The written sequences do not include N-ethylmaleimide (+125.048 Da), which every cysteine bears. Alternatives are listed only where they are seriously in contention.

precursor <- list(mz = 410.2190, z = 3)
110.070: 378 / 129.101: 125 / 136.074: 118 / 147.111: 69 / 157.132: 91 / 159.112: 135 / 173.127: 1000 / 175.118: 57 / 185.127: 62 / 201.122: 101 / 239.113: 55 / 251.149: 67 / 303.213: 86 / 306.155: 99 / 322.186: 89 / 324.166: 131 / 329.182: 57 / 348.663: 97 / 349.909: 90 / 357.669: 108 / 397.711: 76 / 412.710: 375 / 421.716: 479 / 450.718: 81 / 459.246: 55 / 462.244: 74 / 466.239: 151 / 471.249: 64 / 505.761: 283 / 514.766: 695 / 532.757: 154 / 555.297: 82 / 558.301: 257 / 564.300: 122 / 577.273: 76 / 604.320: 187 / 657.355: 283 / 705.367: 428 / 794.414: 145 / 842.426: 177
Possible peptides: {"TVSVHTWDRK": "high"}
Modifications: none; Elemental formula: C54H85N17O16; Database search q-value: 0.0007; Precursor neutral mass: 1227.635 Da; Residues the ladder does not order: W7-D8
Explained peaks: 147.111 y1, 303.213 y2, 604.320 y4, 705.367 y5, 842.426 y6, 421.716 y6 2+, 471.249 y7 2+, 514.766 y8 2+, 564.300 y9 2+, 201.122 b2, 129.101 y1-H2O, 412.710 y6-H2O 2+, 462.244 y7-H2O 2+, 505.761 y8-H2O 2+, 555.297 y9-H2O 2+, 173.127 a2, 239.113 HT internal, 306.155 SVH-H2O internal, 324.166 SVH internal, 110.070 H immonium

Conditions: Organisms in this study: Yarrowia lipolytica and Rhodotorula toruloides. Sample conditions: strain: IFO0880; material: cells; method: label-free data-dependent acquisition, Orbitrap Fusion Lumos. enzyme=trypsin. The fragmentation method was HCD.